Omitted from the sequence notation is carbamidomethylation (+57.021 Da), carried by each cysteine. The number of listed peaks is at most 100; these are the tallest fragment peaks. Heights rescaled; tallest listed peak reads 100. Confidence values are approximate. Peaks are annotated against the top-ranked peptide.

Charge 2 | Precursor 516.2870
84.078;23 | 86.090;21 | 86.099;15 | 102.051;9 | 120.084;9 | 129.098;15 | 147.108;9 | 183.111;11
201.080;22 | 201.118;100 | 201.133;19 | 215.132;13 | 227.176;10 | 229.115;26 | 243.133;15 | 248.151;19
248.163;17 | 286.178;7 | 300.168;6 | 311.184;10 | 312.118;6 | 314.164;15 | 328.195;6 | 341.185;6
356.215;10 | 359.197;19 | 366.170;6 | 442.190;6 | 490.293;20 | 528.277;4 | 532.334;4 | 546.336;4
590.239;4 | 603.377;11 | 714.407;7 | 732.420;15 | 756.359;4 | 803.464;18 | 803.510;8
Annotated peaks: {"Imm-L/I": 86.099, "internal-IL": 227.176, "b2": 229.115, "internal-EI": 243.133, "y2": 248.163, "y3-H2O": 359.197, "y4": 490.293, "y5": 603.377, "y6-H2O": 714.407, "y6": 732.420, "y7": 803.464}
Possible sequences: {"DLAEILETK": "very high"}
Calculated mass: 1030.5546 Da
Error: +4.7 ppm
Matched intensity: 32%
Measured neutral mass: 1030.559 Da

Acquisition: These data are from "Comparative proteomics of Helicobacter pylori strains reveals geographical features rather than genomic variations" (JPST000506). The sample was digested using trypsin.